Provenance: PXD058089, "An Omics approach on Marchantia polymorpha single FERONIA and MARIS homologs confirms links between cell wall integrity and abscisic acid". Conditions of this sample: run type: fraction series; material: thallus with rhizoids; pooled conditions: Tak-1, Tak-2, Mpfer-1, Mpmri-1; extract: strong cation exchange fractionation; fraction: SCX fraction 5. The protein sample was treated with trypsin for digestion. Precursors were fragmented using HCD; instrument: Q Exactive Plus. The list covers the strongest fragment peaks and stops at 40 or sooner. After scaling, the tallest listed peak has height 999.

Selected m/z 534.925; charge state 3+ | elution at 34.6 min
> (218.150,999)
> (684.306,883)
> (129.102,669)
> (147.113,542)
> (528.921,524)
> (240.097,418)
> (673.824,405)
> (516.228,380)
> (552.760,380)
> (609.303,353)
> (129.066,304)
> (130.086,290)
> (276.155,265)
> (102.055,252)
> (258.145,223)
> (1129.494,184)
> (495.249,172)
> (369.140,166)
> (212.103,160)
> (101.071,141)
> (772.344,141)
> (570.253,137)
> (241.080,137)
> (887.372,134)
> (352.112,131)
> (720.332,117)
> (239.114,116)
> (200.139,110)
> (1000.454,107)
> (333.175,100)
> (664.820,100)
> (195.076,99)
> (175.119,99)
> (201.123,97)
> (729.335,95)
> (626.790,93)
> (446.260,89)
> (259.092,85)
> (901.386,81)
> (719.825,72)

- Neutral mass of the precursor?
  1601.753 Da, found by subtracting 1.00728 from the m/z and multiplying the difference by 3.

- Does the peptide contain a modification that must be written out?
  No.

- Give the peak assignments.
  [(101.07, "a1"), (102.06, "immonium E"), (129.10, "y1-H2O"), (130.09, "y1-NH3"), (147.11, "y1"), (200.14, "y2-H2O"), (201.12, "y2-NH3"), (218.15, "y2"), (239.11, "b2-H2O"), (240.10, "b2-NH3"), (241.08, "int(EE-H2O)"), (259.09, "int(EE)"), (333.18, "y3"), (369.14, "b3-NH3"), (446.26, "y4"), (495.25, "y8(2+)"), (528.92, "precursor-H2O(3+)"), (552.76, "y9(2+)"), (570.25, "b9-H2O(2+)"), (609.30, "y10(2+)"), (626.79, "b10-H2O(2+)"), (664.82, "y11-H2O(2+)"), (673.82, "y11(2+)"), (684.31, "b11-H2O(2+)"), (719.83, "b12-H2O(2+)"), (720.33, "b12-H2O(2+) isotope"), (729.34, "y12-NH3(2+)")]

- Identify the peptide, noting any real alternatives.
  QQELDREEELDAK
P(correct): 99%